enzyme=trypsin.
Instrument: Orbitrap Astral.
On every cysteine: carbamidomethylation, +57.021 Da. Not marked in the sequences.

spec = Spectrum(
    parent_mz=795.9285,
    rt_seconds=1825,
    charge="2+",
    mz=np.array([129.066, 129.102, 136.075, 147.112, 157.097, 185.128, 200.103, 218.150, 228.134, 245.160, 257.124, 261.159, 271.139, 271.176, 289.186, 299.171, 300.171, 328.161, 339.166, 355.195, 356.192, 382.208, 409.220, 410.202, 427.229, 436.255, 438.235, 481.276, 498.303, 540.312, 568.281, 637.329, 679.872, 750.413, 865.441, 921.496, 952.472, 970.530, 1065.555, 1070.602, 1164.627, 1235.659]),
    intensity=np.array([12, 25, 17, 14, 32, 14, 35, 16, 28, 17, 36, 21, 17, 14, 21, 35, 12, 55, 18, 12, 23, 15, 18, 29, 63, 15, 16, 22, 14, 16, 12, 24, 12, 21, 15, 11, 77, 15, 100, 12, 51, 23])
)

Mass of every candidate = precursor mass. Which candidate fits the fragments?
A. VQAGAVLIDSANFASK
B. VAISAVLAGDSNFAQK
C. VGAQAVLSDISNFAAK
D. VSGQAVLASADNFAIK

The answer is C, VGAQAVLSDISNFAAK.

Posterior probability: 0.99
Interpreted peaks:
147.112  y1
218.150  y2
289.186  y3
436.255  y4
637.329  y6
750.413  y7
865.441  y8
952.472  y9
1065.555  y10
1164.627  y11
1235.659  y12
157.097  b2
228.134  b3
356.192  b4
427.229  b5
271.176  y3-H2O
339.166  b4-NH3
409.220  b5-H2O
410.202  b5-NH3
129.102  a2
129.066  GA internal
200.103  AQ internal
257.124  GAQ internal
271.139  AQA internal
299.171  QAV internal
328.161  GAQA internal